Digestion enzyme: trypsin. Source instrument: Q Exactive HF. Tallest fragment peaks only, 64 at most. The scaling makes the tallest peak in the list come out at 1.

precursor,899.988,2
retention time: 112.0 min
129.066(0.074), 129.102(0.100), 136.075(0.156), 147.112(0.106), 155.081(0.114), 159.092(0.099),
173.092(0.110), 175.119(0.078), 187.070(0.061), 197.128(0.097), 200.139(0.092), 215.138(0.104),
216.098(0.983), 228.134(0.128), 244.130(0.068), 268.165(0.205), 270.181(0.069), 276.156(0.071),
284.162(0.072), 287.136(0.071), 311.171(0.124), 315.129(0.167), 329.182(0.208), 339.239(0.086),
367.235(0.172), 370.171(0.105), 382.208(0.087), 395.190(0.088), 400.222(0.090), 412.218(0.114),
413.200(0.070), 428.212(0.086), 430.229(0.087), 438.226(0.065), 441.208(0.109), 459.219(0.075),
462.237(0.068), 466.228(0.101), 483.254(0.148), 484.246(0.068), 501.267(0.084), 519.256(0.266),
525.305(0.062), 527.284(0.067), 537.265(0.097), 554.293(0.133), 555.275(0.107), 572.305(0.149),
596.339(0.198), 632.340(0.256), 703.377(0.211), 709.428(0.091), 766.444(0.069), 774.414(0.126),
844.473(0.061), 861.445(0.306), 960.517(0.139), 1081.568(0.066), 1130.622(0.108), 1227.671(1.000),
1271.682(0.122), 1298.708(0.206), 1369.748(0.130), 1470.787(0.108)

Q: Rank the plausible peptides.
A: TNITAAPGLVSAALGWEK - 0.99

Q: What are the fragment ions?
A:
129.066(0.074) ?, 129.102(0.100) y1-H2O, 136.075(0.156) ?, 147.112(0.106) y1, 155.081(0.114) internal PG, 159.092(0.099) immonium W,
173.092(0.110) internal TA, 175.119(0.078) ?, 187.070(0.061) ?, 197.128(0.097) internal IT-H2O, 200.139(0.092) internal NI-CO, 215.138(0.104) internal IT,
216.098(0.983) b2, 228.134(0.128) internal NI, 244.130(0.068) internal TAA, 268.165(0.205) internal PGL, 270.181(0.069) internal GLV, 276.156(0.071) y2,
284.162(0.072) ?, 287.136(0.071) ?, 311.171(0.124) b3-H2O, 315.129(0.167) ?, 329.182(0.208) b3, 339.239(0.086) ?,
367.235(0.172) internal PGLV, 370.171(0.105) ?, 382.208(0.087) ?, 395.190(0.088) ?, 400.222(0.090) internal NITA, 412.218(0.114) b4-H2O,
413.200(0.070) b4-NH3, 428.212(0.086) ?, 430.229(0.087) b4, 438.226(0.065) ?, 441.208(0.109) ?, 459.219(0.075) ?,
462.237(0.068) y3, 466.228(0.101) ?, 483.254(0.148) b5-H2O, 484.246(0.068) b5-NH3, 501.267(0.084) b5, 519.256(0.266) y4,
525.305(0.062) internal PGLVSA, 527.284(0.067) ?, 537.265(0.097) ?, 554.293(0.133) b6-H2O, 555.275(0.107) b6-NH3, 572.305(0.149) b6,
596.339(0.198) ?, 632.340(0.256) y5, 703.377(0.211) y6, 709.428(0.091) ?, 766.444(0.069) ?, 774.414(0.126) y7,
844.473(0.061) ?, 861.445(0.306) y8, 960.517(0.139) y9, 1081.568(0.066) ?, 1130.622(0.108) y11, 1227.671(1.000) y12,
1271.682(0.122) ?, 1298.708(0.206) y13, 1369.748(0.130) y14, 1470.787(0.108) y15

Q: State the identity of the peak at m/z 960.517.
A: The peak at m/z 960.517 comes from y9, that is, the last 9 residues (VSAALGWEK), charge 1+.

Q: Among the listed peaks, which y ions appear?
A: y1, y2, y3, y4, y5, y6, y7, y8, y9, y11, y12, y13, y14 and y15.